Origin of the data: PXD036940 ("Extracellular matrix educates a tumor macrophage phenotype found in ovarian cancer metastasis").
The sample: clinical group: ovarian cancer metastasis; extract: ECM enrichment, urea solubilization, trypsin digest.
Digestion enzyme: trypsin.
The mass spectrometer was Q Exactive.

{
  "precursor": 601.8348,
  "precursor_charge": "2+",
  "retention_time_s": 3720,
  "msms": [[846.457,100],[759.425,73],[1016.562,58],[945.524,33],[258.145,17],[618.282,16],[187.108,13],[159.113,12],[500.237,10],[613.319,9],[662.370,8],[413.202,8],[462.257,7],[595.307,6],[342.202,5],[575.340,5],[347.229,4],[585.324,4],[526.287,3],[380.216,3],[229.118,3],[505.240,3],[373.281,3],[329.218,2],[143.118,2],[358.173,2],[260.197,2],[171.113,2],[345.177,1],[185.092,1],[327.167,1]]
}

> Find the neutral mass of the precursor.
The calculation (m/z − 1.00728) × 2 returns 1201.655 Da.

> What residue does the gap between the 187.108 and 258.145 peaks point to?
Measured gap 71.037 versus residue mass 71.037: a match to alanine (A).

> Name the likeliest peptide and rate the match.
SVAVSPSLDLSK, probability 99%

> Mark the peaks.
143.118 (int. VA-CO); 159.113 (a2); 171.113 (int. VA); 185.092 (int. SP); 187.108 (b2); 229.118 (int. LD); 258.145 (b3); 329.218 (y3-H2O); 342.202 (int. LDL); 347.229 (y3); 380.216 (y7^2+); 413.202 (int. PSLD); 462.257 (y4); 526.287 (int. PSLDL); 575.340 (y5); 613.319 (int. PSLDLS); 662.370 (y6); 759.425 (y7); 846.457 (y8); 945.524 (y9); 1016.562 (y10)

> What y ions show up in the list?
y3, y4, y5, y6, y7, y8, y9 and y10.

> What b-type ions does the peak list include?
b2 and b3.

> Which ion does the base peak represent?
The signal at m/z 846.457 is annotated y8: the last 8 residues (SPSLDLSK), charge 1+.